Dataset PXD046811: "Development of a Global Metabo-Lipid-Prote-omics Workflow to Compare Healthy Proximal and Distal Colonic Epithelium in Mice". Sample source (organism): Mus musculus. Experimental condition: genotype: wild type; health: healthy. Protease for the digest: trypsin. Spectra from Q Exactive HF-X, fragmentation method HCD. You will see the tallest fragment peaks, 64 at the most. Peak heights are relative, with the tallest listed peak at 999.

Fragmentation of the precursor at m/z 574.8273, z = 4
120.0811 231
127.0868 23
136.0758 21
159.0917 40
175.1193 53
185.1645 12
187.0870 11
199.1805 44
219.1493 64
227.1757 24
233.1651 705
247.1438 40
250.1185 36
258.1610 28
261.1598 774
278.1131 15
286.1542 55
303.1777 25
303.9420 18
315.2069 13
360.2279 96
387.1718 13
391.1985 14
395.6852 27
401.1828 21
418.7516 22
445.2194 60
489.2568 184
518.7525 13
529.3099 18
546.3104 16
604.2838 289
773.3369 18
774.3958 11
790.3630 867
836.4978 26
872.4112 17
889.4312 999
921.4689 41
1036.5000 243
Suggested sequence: NYLLVYYPHVVVPPLPEKR
P(correct): 90%
Alternatives: -
Modified residues: none | Formula: C112H170N26O26 | Theoretical neutral mass: 2295.2780 Da | Share of listed intensity explained: 4% | Order taken from the database: N1-Y2, L4-V12, P13-L15, P16-K18
Peak labels:
y1: 175.1193
a2: 250.1185
y7: 836.4978
y7++: 418.7516
imm(Y): 136.0758
y4: 529.3099
b2: 278.1131
b3: 391.1985
Probably mixed in: IFVWDWQR (2+, m/z 575.30): b2 261.1598, y2 303.1777, b3 360.2279, y3 489.2568, b4 546.3104, y4 604.2838, y5 790.3630, y6 889.4312, y7 1036.5000